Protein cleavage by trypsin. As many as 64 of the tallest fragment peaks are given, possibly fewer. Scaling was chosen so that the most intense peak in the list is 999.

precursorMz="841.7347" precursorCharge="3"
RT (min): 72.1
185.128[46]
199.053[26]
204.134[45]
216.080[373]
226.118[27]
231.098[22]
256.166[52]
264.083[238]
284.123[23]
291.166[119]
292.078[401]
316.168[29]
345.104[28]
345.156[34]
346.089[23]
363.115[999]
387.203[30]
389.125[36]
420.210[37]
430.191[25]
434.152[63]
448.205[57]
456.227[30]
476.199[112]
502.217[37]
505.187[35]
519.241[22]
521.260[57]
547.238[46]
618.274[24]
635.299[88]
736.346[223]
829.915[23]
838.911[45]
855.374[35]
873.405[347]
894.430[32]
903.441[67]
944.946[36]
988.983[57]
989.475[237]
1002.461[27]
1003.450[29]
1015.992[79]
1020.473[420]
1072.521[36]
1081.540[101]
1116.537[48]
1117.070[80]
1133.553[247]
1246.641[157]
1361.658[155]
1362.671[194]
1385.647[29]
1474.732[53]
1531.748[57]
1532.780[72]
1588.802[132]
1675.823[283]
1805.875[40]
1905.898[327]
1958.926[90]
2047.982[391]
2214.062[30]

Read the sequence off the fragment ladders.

The uncharged mass of the precursor at m/z 841.7347 (3+) is 2522.182 Da.

The y ions, taken from the C-terminus, build up from water plus a proton (19.018):
y2 204.134: +185.116 = a gap consistent with G + K
y3 291.166: +87.032 = S
y4 420.210: +129.044 = E
y5 521.260: +101.050 = T
y6 635.299: +114.039 = N
y7 736.346: +101.047 = T
y8 873.405: +137.059 = H
y9 1020.473: +147.068 = F
y10 1133.553: +113.080 = L/I
y11 1246.641: +113.088 = L/I
y12 1361.658: +115.017 = D
y13 1474.732: +113.074 = L/I
y14 1531.748: +57.016 = G
y 1905.898: +374.150 = a gap, not read here
y 2047.982: +142.084 = a mass that would fit A + A
Subtract the last y ion from the whole peptide (MH+): 475.21 = a gap, not read here

b ions read from the N-terminal end; the starting point is a proton (1.007):
b2 292.078: +291.071 = a gap consistent with C(+57.02) + M
b3 363.115: +71.037 = A
b4 476.199: +113.084 = L/I
b5 547.238: +71.039 = A
b6 618.274: +71.036 = A

From these steps alone: <291.071>ALAA<374.150>GLDLLFHTNTES<185.116>. L stands for leucine or isoleucine, which have the same mass.

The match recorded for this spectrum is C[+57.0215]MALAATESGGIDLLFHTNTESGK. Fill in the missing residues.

C[+57.0215]M accounts for the 291.071 gap (calc. 291.071).
TESG accounts for the 374.150 gap (calc. 374.144).
GK accounts for the 185.116 gap (calc. 185.116).
Total: 2522.178 Da calculated, 2522.182 Da from the precursor.

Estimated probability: 0.99
Identified fragments: b3 363.115, y9 1020.473, b2 292.078, y20 2047.982, y8 873.405, y18 1905.898, y16 1675.823, y10 1133.553, a2 264.083, y7 736.346, y12 13C 1362.671, y11 1246.641, y12 1361.658, y15 1588.802, y3 291.166, b4 476.199, y19-H2O 1958.926, y6 635.299, y20-NH3++ 1015.992, y14 1531.748, y5 521.260, a4 448.205, y19++ 988.983, y13 1474.732, int ALA 256.166, y10-NH3 1116.537, b5 547.238, int AL 185.128, y2 204.134, y4 420.210, y21-NH3++ 1072.521, b18++ 944.946, b17++ 894.430, int MALA 387.203, int MAL 316.168, y9-NH3 1003.450, b3-H2O 345.104, y9-H2O 1002.461, b6 618.274, y16-NH3++ 829.915, int TE 231.098, a5 519.241